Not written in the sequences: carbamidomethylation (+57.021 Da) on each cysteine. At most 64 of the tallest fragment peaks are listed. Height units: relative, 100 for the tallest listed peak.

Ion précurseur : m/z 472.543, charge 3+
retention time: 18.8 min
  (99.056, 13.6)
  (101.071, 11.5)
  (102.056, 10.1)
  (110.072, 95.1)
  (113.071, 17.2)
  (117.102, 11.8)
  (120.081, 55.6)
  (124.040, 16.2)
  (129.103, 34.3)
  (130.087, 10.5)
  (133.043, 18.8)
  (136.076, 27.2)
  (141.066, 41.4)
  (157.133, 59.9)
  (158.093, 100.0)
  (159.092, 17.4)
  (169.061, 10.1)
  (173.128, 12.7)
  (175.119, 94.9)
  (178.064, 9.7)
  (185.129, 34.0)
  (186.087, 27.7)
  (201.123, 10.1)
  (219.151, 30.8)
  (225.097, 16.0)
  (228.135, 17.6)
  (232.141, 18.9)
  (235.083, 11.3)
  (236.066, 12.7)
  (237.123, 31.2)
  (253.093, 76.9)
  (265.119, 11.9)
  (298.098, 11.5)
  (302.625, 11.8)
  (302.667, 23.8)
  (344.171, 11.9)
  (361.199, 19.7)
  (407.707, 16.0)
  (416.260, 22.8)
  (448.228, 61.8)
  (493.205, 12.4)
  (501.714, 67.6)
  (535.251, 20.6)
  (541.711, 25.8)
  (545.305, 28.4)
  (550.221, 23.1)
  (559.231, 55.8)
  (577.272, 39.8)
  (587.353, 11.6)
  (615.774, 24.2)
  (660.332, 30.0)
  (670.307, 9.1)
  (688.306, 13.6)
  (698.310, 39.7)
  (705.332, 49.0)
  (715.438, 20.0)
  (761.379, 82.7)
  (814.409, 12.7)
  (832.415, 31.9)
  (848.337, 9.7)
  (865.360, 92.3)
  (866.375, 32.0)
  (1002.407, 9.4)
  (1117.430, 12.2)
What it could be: {"NAIDHCQESWR": "99%"}
Elemental formula: C58H86N20O20S; Theoretical neutral mass: 1414.6048 Da; Matched intensity: 57%; Bonds covered: 9 of 10; Source protein: 6-phosphogluconate dehydrogenase, decarboxylating (EmuJ_000846400, A0A068Y8L0); Organism: Echinococcus multilocularis
Ions assigned: 175.119 [y1 +R] | 361.199 [y2 +W] | 448.228 [y3 +S] | 577.272 [y4 +E] | 705.332 [y5 +Q] | 865.360 [y6 +C] | 1002.407 [y7 +H] | 501.714 [y7^2] | 1117.430 [y8 +D] | 559.231 [y8^2] | 615.774 [y9^2 +I] | 186.087 [b2 +NA] | 344.171 [y2-17] | 688.306 [y5-17] | 848.337 [y6-17] | 493.205 [y7-17^2] | 550.221 [y8-18^2] | 169.061 [b2-17] | 158.093 [a2] | 157.133 [int(AI-28)] | 185.129 [int(AI)] | 225.097 [int(DH-28)] | 253.093 [int(DH)] | 298.098 [int(HC)] | 101.071 [Imm-Q] | 102.056 [Imm-E] | 110.072 [Imm-H] | 133.043 [Imm-C(cam)] | 159.092 [Imm-W]

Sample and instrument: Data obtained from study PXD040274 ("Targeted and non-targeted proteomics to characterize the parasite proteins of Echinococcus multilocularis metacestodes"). Sample from Echinococcus multilocularis. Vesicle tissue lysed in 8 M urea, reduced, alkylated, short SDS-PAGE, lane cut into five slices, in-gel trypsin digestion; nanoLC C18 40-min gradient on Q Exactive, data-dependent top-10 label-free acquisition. Experimental condition: material: metacestode vesicle tissue; method: nanoLC C18, Q Exactive, data-dependent label-free. Digest: trypsin. Method used for fragmentation: HCD.